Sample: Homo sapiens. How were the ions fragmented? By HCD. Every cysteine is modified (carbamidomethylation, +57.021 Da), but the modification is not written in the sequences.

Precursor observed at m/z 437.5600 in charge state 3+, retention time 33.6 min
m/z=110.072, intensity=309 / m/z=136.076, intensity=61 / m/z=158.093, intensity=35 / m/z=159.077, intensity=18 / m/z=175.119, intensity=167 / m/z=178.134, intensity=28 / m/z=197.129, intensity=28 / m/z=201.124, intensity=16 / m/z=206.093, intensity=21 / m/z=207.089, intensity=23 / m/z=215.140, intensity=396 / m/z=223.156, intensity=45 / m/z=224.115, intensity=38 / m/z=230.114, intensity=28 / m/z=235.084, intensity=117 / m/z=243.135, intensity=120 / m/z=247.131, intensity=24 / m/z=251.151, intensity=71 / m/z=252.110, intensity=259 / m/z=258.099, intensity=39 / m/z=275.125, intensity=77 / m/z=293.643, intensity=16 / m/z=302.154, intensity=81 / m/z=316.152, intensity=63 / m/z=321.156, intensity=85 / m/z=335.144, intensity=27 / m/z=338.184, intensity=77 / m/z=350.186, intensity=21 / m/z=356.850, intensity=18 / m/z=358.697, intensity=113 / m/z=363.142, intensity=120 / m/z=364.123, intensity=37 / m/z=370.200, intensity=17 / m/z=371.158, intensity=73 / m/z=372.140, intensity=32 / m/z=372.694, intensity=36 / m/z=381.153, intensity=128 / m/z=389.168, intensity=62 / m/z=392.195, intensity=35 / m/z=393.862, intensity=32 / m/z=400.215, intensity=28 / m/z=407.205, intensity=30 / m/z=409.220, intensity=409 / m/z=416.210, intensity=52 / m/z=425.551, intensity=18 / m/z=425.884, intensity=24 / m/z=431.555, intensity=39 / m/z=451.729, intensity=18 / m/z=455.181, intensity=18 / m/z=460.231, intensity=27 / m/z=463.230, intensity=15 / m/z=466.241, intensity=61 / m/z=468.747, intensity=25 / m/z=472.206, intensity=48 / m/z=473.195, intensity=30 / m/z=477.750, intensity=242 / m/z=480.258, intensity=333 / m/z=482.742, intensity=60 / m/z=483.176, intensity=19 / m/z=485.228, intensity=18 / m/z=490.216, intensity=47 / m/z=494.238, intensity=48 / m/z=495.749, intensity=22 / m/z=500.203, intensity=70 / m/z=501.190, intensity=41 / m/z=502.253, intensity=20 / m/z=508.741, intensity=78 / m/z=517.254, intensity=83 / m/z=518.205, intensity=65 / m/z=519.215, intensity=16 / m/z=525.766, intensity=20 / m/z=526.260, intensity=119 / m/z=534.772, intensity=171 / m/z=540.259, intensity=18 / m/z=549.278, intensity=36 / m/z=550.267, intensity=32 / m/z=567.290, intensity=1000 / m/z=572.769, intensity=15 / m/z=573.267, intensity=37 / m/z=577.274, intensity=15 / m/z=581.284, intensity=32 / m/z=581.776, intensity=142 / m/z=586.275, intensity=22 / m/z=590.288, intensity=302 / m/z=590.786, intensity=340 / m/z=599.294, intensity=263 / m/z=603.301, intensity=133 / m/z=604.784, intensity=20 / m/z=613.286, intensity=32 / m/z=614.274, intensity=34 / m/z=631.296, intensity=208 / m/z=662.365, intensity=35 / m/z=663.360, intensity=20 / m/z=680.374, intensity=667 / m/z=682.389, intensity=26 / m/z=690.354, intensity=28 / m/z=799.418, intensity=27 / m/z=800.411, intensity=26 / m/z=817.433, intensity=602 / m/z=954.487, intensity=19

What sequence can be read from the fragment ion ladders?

Precursor: m/z 437.5600; charge: 3+; neutral mass: 1309.658 Da.

In the y series, reading runs from the C-terminus and begins at water plus a proton (19.018):
y1 175.119: +156.101 = R
y2 338.184: +163.065 = Y
y3 409.220: +71.036 = A
y4 480.258: +71.038 = A
y5 567.290: +87.032 = S
y6 680.374: +113.084 = L/I
y7 817.433: +137.059 = H
y8 954.487: +137.054 = H
Between the last y ion and the whole peptide (MH+): 356.18 = an unassigned stretch

Series: b; read from: N-terminus; start: a proton (1.007):
b2 243.135: +242.128 = perhaps E + L/I, or K + N (order unknown)
b4 494.238: +251.103 = perhaps H + N (order unknown)
b5 631.296: +137.058 = H

From b 243.135, y 954.487 and the neutral mass: 114.05 = N

The steps fix [242.128]NHHLSAAYR, where a mass stands for residues that they leave open. Each L may be isoleucine.

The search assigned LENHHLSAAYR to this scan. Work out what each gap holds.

242.128 Da is LE, whose residues add up to 242.127.
Whole peptide: calculated 1309.653 Da, measured 1309.658.

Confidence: almost certain
What each peak is:
| m/z | ion |
|---|---|
| 110.072 | H immonium |
| 136.076 | Y immonium |
| 158.093 | y1-NH3 |
| 159.077 | internal-SA |
| 175.119 | y1 |
| 201.124 | internal-LS |
| 215.140 | a2 |
| 223.156 | internal-HL-CO |
| 224.115 | internal-NH-CO |
| 230.114 | internal-SAA |
| 243.135 | b2 |
| 247.131 | internal-HH-CO |
| 251.151 | internal-HL |
| 252.110 | internal-NH |
| 275.125 | internal-HH |
| 316.152 | b5^2+ |
| 321.156 | y2-NH3 |
| 338.184 | y2 |
| 356.850 | y9^3+ |
| 363.142 | internal-ENH-H2O |
| 372.694 | b6^2+ |
| 381.153 | internal-ENH |
| 389.168 | internal-NHH |
| 392.195 | y3-NH3 |
| 400.215 | y7-H2O^2+ |
| 407.205 | b7-H2O^2+ |
| 409.220 | y3 |
| 416.210 | b7^2+ |
| 431.555 | prec-H2O^3+ |
| 451.729 | b8^2+ |
| 463.230 | y4-NH3 |
| 466.241 | a4 |
| 468.747 | y8-H2O^2+ |
| 477.750 | y8^2+ |
| 480.258 | y4 |
| 494.238 | b4 |
| 502.253 | internal-NHHL |
| 525.766 | y9-H2O^2+ |
| 526.260 | y9-NH3^2+ |
| 534.772 | y9^2+ |
| 549.278 | y5-H2O |
| 550.267 | y5-NH3 |
| 567.290 | y5 |
| 590.288 | y10-H2O^2+ |
| 590.786 | y10-NH3^2+ |
| 599.294 | y10^2+ |
| 603.301 | a5 |
| 613.286 | b5-H2O |
| 614.274 | b5-NH3 |
| 631.296 | b5 |
| 662.365 | y6-H2O |
| 680.374 | y6 |
| 799.418 | y7-H2O |
| 800.411 | y7-NH3 |
| 817.433 | y7 |
| 954.487 | y8 |